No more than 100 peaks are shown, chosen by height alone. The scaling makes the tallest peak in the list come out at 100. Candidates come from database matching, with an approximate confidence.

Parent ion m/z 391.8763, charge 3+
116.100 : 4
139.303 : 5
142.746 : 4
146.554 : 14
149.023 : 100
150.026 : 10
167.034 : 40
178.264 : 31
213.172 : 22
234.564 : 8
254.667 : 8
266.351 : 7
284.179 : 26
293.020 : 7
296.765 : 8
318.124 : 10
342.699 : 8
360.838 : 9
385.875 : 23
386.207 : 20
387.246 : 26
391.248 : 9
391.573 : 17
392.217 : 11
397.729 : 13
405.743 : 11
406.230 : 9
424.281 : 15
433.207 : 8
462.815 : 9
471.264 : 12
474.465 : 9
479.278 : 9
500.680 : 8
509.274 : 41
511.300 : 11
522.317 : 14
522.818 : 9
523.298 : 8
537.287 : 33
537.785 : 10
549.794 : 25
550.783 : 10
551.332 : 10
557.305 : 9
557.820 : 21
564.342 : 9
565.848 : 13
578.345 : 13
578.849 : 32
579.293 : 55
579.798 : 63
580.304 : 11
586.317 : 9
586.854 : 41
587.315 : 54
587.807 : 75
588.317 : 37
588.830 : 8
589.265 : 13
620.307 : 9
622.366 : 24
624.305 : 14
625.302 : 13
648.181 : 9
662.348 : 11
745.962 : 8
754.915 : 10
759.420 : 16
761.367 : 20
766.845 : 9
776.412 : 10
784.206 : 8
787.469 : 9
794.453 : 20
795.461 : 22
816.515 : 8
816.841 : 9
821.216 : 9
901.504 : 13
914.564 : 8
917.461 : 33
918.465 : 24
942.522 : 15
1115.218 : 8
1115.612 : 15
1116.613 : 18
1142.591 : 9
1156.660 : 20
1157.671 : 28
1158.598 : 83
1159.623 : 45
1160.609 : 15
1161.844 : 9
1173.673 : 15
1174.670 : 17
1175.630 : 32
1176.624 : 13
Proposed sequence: ESFKDHRRV 99%
Modified residues: none | Formula: C50H80N18O15 | Precursor mass error: +1.7 ppm | Explained intensity: 22% | Protein match: Zinc finger protein 644 (ZNF644, Q9H582) | Position in protein: 798-806 | Precursor neutral mass: 1172.607 Da | Stretches of unproven order: E1-S2
Peak identities: 284.179 [y4 2+] | 385.875 [prec-H2O 3+] | 386.207 [prec-H2O 3+ 13C] | 397.729 [z6 2+] | 405.743 [y6 2+] | 471.264 [z7 2+] | 479.278 [y7 2+] | 509.274 [c4] | 537.287 [c8 2+] | 537.785 [c8 2+ 13C] | 551.332 [z4] | 587.315 [prec 2+] | 624.305 [c5] | 761.367 [c6] | 794.453 [z6] | 795.461 [z6+H] | 917.461 [c7] | 918.465 [c7 13C]

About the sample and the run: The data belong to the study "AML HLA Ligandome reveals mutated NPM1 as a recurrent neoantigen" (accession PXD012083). The sample was prepared from Homo sapiens. Cell lysis, HLA class I capture with W6/32 or HLA-DR capture with L243 on Protein A Sepharose, acetic acid elution, MWCO filtration, C18 StageTip desalting; nanoLC-MS/MS on in-house C18 columns, Orbitrap Elite (patients) or Fusion Lumos (cell lines). There was no protease digestion in this experiment. MS/MS fragmentation: EThcD.